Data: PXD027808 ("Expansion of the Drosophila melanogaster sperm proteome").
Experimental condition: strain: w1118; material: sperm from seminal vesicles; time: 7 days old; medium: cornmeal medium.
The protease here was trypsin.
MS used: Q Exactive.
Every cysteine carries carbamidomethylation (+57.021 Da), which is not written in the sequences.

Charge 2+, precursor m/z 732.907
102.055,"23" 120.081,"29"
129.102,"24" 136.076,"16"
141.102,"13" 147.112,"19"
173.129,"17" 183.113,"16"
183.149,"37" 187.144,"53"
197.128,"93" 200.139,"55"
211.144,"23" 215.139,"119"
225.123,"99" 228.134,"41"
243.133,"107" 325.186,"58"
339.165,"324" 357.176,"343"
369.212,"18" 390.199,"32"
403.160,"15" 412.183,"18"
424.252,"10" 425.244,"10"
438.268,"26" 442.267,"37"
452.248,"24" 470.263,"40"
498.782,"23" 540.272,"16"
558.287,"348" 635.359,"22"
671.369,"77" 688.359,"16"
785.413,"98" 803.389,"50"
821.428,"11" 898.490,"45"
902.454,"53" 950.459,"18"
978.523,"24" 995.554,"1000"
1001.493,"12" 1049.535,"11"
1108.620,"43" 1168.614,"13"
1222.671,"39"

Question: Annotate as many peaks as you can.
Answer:
- y(1) +K, 147.112
- y(4) +GGE, 390.199
- y(6) +PA, 558.287
- y(7) +L, 671.369
- y(8) +N, 785.413
- y(9) +L, 898.490
- y(10) +P, 995.554
- y(11) +L, 1108.620
- y(12) +N, 1222.671
- b(2) +EL, 243.133
- b(3) +N, 357.176
- b(4) +L, 470.263
- y(1)-H2O, 129.102
- y(6)-H2O, 540.272
- y(10)-NH3, 978.523
- b(2)-H2O, 225.123
- b(3)-H2O, 339.165
- b(4)-H2O, 452.248
- a(1), 102.055
- a(2), 215.139
- a(4), 442.267
- int(LP-CO), 183.149
- int(LN-CO), 200.139
- int(LP), 211.144
- int(LN), 228.134
- int(NLP), 325.186
- int(PAGGE), 412.183
- int(LNLP), 438.268

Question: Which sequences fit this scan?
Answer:
1) ELNLPLNLPAGGEK [99%]

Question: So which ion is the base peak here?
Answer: You are looking at y(10) at m/z 995.554, which corresponds to the last 10 residues (PLNLPAGGEK), charge 1+.